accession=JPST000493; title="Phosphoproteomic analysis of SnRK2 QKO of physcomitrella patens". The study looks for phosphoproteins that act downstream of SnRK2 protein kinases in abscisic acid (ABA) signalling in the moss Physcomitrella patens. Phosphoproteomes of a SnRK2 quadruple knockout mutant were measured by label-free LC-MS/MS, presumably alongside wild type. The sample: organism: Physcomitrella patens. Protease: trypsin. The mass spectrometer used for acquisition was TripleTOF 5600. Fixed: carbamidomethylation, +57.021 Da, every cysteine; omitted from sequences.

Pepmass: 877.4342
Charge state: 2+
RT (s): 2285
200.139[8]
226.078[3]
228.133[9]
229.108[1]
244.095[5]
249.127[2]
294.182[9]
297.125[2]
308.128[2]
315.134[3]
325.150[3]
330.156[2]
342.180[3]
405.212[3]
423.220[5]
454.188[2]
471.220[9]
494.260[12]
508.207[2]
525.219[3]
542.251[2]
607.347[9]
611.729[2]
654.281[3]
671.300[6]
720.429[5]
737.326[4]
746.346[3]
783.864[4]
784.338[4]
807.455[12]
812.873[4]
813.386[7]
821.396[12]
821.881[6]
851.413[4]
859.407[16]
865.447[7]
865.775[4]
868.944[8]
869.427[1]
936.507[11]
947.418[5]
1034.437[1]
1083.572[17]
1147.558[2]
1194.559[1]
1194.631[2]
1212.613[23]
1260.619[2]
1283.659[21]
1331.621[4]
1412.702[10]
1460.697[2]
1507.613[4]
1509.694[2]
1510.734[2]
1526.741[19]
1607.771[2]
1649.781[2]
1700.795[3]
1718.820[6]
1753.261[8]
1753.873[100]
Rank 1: NLNEAEFESLLAEFK - high
Modifications: none
Calculated monoisotopic mass: 1752.8570 Da
Precursor error: -1.8 ppm
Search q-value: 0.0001
Measured neutral mass: 1752.854 Da
Peaks accounted for:
200.14 → a2
228.13 → b2
244.10 → int. NE
294.18 → y2
325.15 → b3-NH3
342.18 → b3
405.21 → y3-H2O
423.22 → y3
454.19 → b4-NH3
471.22 → b4
494.26 → y4
542.25 → b5
607.35 → y5
654.28 → b6-NH3
671.30 → b6
720.43 → y6
807.46 → y7
936.51 → y8
947.42 → b8
1034.44 → b9
1083.57 → y9
1212.61 → y10
1260.62 → b11
1283.66 → y11
1412.70 → y12
1460.70 → b13
1509.69 → y13-NH3
1526.74 → y13
1607.77 → b14
1753.87 → p